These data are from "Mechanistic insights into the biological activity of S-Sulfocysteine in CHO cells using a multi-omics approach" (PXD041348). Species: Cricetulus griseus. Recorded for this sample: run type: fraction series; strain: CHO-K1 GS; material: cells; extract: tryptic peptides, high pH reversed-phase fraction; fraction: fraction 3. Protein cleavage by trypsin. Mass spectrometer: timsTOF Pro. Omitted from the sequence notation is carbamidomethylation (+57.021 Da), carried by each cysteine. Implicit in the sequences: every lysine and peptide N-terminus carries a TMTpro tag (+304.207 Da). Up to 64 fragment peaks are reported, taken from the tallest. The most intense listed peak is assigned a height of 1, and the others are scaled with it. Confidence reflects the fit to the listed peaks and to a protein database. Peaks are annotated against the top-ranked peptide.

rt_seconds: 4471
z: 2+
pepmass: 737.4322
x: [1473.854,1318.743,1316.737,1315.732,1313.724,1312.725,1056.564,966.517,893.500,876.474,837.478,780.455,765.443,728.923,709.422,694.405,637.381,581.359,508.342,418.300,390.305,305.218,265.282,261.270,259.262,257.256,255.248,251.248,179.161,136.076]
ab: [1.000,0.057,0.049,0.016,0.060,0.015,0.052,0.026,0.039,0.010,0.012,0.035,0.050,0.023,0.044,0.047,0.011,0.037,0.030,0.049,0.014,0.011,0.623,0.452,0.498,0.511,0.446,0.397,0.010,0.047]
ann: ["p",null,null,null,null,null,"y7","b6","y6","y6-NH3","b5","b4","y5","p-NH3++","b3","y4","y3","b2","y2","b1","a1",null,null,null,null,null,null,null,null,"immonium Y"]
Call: LYQAGEGK [90%]
Modifications: only the fixed ones
Formula: C54[13C]14H110N12[15N]4O19
Share of listed intensity explained: 33%
Bonds covered: 6 of 7
Measured neutral mass: 1472.850 Da